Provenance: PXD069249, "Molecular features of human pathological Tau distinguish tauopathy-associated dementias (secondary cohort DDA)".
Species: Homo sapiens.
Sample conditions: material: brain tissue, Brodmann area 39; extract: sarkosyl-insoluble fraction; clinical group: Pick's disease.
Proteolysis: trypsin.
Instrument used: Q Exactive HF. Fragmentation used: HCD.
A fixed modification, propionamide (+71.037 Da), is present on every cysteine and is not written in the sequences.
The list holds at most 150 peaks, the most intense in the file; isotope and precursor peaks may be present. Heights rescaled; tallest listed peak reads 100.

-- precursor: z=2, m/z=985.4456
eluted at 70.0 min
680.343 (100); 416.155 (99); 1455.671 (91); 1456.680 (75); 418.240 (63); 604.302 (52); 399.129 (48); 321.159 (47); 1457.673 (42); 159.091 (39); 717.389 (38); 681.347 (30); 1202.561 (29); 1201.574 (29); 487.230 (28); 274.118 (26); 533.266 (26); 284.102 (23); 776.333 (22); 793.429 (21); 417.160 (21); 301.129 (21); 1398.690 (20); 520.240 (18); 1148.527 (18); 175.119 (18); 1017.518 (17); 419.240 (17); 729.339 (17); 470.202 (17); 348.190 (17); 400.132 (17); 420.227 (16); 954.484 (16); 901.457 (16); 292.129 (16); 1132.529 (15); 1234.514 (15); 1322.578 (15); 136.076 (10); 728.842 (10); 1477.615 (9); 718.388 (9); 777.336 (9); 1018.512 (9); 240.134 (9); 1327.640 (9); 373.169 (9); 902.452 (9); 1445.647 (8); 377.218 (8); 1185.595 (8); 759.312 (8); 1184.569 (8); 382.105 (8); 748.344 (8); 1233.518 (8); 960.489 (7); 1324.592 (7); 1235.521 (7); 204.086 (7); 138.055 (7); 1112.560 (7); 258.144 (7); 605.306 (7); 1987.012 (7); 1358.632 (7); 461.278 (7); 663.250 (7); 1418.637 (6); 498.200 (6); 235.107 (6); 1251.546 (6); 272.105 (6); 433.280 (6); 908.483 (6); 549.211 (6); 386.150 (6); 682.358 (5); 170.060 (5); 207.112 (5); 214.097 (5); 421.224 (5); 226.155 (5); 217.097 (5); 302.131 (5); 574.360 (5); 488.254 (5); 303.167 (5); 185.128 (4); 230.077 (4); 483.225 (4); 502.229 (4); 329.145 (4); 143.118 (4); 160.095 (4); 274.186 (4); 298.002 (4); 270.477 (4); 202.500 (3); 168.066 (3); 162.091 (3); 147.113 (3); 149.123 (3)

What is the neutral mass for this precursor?
It comes to 1968.877 Da, via (m/z − 1.00728) × 2.

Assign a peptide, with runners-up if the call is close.
#1 WNDVPCNYNLPYVCK | highly likely

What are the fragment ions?
136.076 -> imm. Y; 147.113 -> y1; 159.091 -> imm. W; 160.095 -> imm. W 13C; 284.102 -> b2-NH3; 301.129 -> b2; 302.131 -> b2 13C; 321.159 -> y2; 329.145 -> int(NDV); 386.150 -> int(PCN); 399.129 -> b3-NH3; 400.132 -> b3-NH3 13C; 416.155 -> b3; 417.160 -> b3 13C; 420.227 -> y3; 488.254 -> int(YNLP); 498.200 -> b4-NH3; 549.211 -> int(PCNY); 663.250 -> int(PCNYN); 680.343 -> y5; 681.347 -> y5 13C; 776.333 -> int(PCNYNL); 777.336 -> int(PCNYNL) 13C; 793.429 -> y6; 1184.569 -> y9; 1358.632 -> y10; 1455.671 -> y11; 1456.680 -> y11 13C; 1457.673 -> y11 13C2

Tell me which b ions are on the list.
b2 and b3.

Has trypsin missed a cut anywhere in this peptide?
No missed cleavages.

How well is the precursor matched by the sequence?
Calculated m/z 985.4504 implies an error of -4.9 ppm.